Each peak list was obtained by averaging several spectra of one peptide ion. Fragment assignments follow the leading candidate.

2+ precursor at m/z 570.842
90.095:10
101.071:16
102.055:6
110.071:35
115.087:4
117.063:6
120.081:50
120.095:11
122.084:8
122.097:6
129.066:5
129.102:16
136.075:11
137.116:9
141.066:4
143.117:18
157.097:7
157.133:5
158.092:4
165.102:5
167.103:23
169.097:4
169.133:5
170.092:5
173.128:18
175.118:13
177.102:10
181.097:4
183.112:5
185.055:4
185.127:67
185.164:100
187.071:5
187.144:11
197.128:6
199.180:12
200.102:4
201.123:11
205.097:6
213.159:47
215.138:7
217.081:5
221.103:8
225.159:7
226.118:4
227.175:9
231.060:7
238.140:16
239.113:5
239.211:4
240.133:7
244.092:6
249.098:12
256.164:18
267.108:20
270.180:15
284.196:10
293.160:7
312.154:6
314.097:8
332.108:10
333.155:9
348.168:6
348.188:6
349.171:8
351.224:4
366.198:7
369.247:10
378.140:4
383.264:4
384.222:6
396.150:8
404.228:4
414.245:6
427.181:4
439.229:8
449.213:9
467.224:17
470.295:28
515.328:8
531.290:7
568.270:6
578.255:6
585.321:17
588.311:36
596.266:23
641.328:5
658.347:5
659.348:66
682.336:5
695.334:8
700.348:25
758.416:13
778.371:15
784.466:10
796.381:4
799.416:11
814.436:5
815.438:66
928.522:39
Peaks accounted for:
185.127 → y1
256.164 → y2
384.222 → y3
531.290 → y4
588.311 → y5
659.348 → y6
758.416 → y7
815.438 → y8
928.522 → y9
213.159 → b2
383.264 → b4
185.164 → a2
270.180 → LGV internal
284.196 → LLG internal
333.155 → GFQ internal
101.071 → imm(Q)
120.081 → imm(F)
Peptide: VLLGVAGFQAR[+10.0083]
Confidence: 0.99
Mods: a heavy SILAC label on R11 | Calculated mass: 1139.6690 Da | Cleavages seen: 9 of 10 | Protein: tRNA-modifying protein YgfZ (ygfZ, P0ADE8) | Protein positions: 116-126 | Species: Escherichia coli

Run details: The sample analysed here came from Escherichia coli. The fragments were produced by HCD.